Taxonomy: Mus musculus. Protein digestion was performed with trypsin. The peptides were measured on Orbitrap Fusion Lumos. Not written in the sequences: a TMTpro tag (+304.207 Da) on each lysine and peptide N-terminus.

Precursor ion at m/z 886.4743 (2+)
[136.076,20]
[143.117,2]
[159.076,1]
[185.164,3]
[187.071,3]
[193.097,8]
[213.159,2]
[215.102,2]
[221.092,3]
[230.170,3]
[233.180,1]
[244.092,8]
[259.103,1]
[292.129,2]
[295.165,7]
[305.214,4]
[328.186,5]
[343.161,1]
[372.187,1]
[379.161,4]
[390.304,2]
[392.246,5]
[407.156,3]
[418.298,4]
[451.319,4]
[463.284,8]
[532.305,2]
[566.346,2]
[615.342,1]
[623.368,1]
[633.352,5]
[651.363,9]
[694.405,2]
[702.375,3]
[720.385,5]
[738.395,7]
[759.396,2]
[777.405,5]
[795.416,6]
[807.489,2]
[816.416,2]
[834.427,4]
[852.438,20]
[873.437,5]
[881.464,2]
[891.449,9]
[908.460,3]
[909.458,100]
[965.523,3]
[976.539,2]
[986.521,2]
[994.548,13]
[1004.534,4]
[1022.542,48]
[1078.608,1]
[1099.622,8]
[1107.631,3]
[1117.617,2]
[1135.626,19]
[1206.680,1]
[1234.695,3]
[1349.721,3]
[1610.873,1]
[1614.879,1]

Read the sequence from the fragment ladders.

The neutral mass is 1770.934 Da for the 2+ precursor at m/z 886.4743.

b series, reading in from the N-terminus, initial value a proton (1.007):
b1 392.246: +391.239 = S with the terminal +304.21
b2 463.284: +71.038 = A
b4 651.363: +188.079 = possibly G + M, or S + T
b5 738.395: +87.032 = S
b6 795.416: +57.021 = G
b7 852.438: +57.022 = G
b8 909.458: +57.020 = G
b9 1022.542: +113.084 = L/I
b10 1135.626: +113.084 = L/I
b11 1234.695: +99.069 = V
b12 1349.721: +115.026 = D
MH+ - H2O - last b ion: 404.21 = a gap (residues unknown)

What the steps support is SA[188.079]SGGGLLVD[404.21]; they leave the rest open. Any L could be I.

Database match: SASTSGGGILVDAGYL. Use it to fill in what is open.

188.079 = ST (calculated 188.080)
404.21 = AGYL (calculated 404.206)
Its calculated mass is 1770.932 Da, and the precursor gives 1770.934.

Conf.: 99%
Identified fragments:
909.458  b8
1022.542  b9
136.076  imm(Y)
852.438  b7
1135.626  b10
994.548  a9
891.449  b8-H2O
651.363  b4
463.284  b2
244.092  int DAG
193.097  int GY-CO
738.395  b5
295.165  y2
795.416  b6
720.385  b5-H2O
777.405  b6-H2O
633.352  b4-H2O
392.246  b1
328.186  int LVD
1004.534  b9-H2O
305.214  tag ion
834.427  b7-H2O
1234.695  b11
185.164  int LV-CO
407.156  int DAGY
1349.721  b12
1107.631  a10
187.071  int DA
221.092  int GY
215.102  int VD
213.159  int LV
292.129  int AGY
1117.617  b10-H2O
881.464  a8
532.305  b3-H2O
259.103  int SGGG
343.161  int VDAG
623.368  a4
159.076  int AS